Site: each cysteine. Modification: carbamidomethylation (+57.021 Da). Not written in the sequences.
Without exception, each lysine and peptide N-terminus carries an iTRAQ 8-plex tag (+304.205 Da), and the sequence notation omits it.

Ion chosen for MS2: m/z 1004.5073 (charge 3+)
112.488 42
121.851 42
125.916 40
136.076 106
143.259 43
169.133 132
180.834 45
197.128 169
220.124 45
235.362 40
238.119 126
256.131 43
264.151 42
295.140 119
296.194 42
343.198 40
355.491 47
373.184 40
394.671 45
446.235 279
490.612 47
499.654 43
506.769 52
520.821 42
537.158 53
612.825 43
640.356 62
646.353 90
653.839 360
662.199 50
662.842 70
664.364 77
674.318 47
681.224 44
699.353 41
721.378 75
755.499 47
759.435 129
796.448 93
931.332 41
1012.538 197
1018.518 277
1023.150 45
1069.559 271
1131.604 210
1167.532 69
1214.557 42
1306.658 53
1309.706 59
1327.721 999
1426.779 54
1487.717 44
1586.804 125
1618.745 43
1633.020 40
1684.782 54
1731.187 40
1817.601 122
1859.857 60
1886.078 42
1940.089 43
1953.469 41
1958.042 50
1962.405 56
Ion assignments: no assignments
ID: unassigned
Precursor neutral mass: 3010.500 Da

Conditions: Species sampled: Phaeodactylum tricornutum. MS used: LTQ Orbitrap Velos.